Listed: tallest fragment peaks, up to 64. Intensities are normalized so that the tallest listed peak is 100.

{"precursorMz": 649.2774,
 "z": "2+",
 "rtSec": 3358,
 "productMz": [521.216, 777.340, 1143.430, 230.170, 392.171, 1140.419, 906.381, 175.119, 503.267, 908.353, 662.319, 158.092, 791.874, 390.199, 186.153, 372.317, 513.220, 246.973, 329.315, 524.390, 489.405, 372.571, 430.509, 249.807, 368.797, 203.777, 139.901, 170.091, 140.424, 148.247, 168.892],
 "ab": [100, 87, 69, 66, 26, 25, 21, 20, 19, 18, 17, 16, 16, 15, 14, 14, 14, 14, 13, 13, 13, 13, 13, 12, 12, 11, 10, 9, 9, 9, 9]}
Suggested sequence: (tmt)-C(cam)GASGDEC(cam)GR (prob. 95%)
PTMs: a TMT 6/10/11-plex tag on the N-terminus, carbamidomethylation on C1 and carbamidomethylation on C8; Molecular formula: C45[13C]4H81N16[15N]O20S2; Calculated monoisotopic mass: 1296.5390 Da; Error: +1.0 ppm; Explained intensity: 54%; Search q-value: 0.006; Protein: Kinase suppressor of Ras 1 (KSR1, Q8IVT5); Residues: 150-159; Protein's organism: Homo sapiens
Peak identities: 158.092 y1-NH3, 175.119 y1, 230.170 tag ion, 390.199 b1, 392.171 y3, 521.216 y4, 662.319 b5, 777.340 b6, 906.381 b7, 908.353 y9

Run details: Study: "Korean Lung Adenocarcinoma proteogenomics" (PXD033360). Species: Homo sapiens. Protease: trypsin. Note that the data were acquired on Q Exactive with HCD fragmentation.